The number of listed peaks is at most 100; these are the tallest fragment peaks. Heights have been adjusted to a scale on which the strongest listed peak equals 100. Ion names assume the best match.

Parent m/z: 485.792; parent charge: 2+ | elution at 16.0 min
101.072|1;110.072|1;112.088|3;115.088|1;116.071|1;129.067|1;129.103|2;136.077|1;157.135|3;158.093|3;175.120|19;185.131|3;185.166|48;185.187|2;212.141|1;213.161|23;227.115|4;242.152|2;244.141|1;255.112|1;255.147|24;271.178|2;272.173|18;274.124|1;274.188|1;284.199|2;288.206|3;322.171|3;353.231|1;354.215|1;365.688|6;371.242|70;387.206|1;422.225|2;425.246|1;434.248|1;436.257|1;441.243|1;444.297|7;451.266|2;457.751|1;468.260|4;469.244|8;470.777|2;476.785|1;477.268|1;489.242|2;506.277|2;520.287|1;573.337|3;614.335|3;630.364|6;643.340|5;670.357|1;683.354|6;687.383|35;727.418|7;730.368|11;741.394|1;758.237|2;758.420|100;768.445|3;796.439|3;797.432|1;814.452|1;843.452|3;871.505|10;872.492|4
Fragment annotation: y8 at 758.42; a2 at 185.17; y7 at 687.38; b2 at 213.16; y1 at 175.12; y9 at 871.51; y4 at 444.30; y6 at 630.36; internal-LA at 185.13; y2 at 288.21; y5 at 573.34; internal-LA-CO at 157.14; imm(R-NH3) at 112.09; y1-NH3 at 158.09; y2-NH3 at 271.18; internal-LAG at 242.15; b3 at 284.20; internal-AG at 129.07; internal-AG-CO at 101.07; y9²⁺ at 436.26; y8-NH3 at 741.39; prec-H2O²⁺ at 476.79; y7-NH3 at 670.36
Sequence: VLAGGEGVIR (confidence 99%)
Mods: none
Theoretical neutral mass: 969.5607 Da
Explained intensity: 56%
Bond coverage: 8 of 9
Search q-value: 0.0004
Observed mass: 969.569 Da

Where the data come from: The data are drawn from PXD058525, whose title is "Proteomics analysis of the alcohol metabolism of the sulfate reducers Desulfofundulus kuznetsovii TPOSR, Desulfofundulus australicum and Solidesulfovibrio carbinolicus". The sample: material: cells; genotype: wild type; treatment: electron donor: ethanol; dose: 20 mM; medium: sulfate basal medium with cobalt and vitamin B12; time: mid-exponential phase. Cleavage enzyme: trypsin. Spectra from Orbitrap Exploris 480, fragmentation method HCD.